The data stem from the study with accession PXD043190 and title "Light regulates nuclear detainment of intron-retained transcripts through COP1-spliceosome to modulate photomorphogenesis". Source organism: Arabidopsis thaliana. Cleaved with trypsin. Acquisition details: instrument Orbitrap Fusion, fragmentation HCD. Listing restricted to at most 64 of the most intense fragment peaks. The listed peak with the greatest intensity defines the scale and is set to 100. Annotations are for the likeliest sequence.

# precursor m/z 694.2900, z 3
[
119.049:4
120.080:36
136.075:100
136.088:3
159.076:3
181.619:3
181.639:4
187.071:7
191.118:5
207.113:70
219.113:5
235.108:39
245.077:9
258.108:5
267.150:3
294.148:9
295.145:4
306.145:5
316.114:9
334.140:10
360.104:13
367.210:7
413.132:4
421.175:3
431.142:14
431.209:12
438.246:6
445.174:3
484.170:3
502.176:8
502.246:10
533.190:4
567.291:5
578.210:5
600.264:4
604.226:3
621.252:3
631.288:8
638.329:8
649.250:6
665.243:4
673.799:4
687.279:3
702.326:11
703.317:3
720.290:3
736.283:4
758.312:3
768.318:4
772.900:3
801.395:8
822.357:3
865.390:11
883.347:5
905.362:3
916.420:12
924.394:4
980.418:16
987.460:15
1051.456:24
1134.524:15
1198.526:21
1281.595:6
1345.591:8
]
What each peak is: y2 = 294.15; y3 = 431.21; y4 = 502.25; y5 = 631.29; y6 = 702.33; y7 = 865.39; y8 = 980.42; y9 = 1051.46; y10 = 1198.53; y11 = 1345.59; b2 = 235.11; b3 = 306.15; b4 = 421.18; b6 = 665.24; b7 = 736.28; b8 = 883.35; y3-CH4SO = 367.21; y4-CH4SO = 438.25; y5-CH4SO = 567.29; y6-CH4SO = 638.33; y7-CH4SO = 801.40; y8-CH4SO = 916.42; y9-CH4SO = 987.46; y10-CH4SO = 1134.52; y11-CH4SO = 1281.60; a2 = 207.11; internal AD-CO = 159.08; internal AD = 187.07; internal AF-CO = 191.12; internal AF = 219.11; internal DE = 245.08; internal AAD = 258.11; internal FF-CO = 267.15; internal FF = 295.15; internal ADE = 316.11; internal DAF = 334.14; internal DED = 360.10; internal ADED = 431.14; immonium F = 120.08; immonium Y = 136.08
Peptide: YAADEDAFFADYAEAHM(ox)K [99%]
Error: -1.8 ppm
Cleavages seen: 14 of 17
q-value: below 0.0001
Residues whose order the peaks leave open: Y1-A2, E5-D6, M17-K18